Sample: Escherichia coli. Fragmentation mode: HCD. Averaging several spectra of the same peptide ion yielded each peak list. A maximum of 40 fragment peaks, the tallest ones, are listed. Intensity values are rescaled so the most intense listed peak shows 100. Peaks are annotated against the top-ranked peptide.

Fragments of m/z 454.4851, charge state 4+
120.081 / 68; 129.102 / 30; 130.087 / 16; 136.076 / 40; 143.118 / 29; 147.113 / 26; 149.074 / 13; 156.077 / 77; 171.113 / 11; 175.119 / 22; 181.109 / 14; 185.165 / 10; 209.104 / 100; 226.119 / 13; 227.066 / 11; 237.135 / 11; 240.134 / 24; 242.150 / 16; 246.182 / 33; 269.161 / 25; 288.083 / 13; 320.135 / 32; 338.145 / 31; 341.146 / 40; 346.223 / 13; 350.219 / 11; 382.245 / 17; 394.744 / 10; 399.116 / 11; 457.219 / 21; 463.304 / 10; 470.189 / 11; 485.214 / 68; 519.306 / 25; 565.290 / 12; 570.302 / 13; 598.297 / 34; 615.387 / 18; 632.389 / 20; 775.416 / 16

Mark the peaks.
156.08	y1
269.16	y2
382.25	y3
519.31	y4
632.39	y5
394.74	y7^2
209.10	b2
338.15	b3
485.21	b4
598.30	b5
565.29	y10-NH3^2
320.14	b3-H2O
181.11	a2
457.22	a4
570.30	a5
288.08	int. DDG
350.22	int. VIH
463.30	int. VIHL
120.08	imm. F

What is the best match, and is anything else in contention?
- HAEFLAQDDGVIHLLH, probability 99%

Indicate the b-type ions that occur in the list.
b2, b3, b4 and b5.

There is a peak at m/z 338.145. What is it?
m/z 338.145 represents b3, namely the first 3 residues (HAE), charge 1+.